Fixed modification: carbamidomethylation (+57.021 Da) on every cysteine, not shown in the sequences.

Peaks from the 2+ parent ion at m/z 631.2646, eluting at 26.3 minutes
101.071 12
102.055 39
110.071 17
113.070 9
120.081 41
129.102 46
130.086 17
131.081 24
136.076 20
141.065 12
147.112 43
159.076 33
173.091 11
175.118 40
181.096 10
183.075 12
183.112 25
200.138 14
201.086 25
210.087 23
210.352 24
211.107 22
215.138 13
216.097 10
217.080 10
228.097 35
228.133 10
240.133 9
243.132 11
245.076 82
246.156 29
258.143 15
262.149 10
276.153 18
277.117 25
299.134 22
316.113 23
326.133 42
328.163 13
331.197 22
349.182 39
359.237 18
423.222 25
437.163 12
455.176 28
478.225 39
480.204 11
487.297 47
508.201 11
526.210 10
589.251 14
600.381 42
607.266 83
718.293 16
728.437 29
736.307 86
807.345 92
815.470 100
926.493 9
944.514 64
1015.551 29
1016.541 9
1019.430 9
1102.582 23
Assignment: (pyro)-QVDEAEEESSR
Probability correct: 99%
Molecular formula: C49H76N14O25
Calculated mass: 1260.5106 Da
Neutral mass: 1260.515 Da
Order not shown by the fragments: Q1-V2
Fragment matches:
175.118	y1 +R
262.149	y2 +S
349.182	y3 +S
478.225	y4 +E
607.266	y5 +E
736.307	y6 +E
807.345	y7 +A
211.107	b2 +(pyro)-QV
326.133	b3 +D
455.176	b4 +E
526.210	b5 +A
589.251	y5-H2O
718.293	y6-H2O
437.163	b4-H2O
508.201	b5-H2O
183.112	a2
316.113	int(DEA)
101.071	imm Q
102.055	imm E

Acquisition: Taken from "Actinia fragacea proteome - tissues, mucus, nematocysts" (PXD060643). The biological source of the sample is Actinia fragacea. Experimental condition: material: nematocysts; extract: SDT buffer protein extract, trypsin digest. The sample was digested using trypsin. Measured on Q Exactive HF.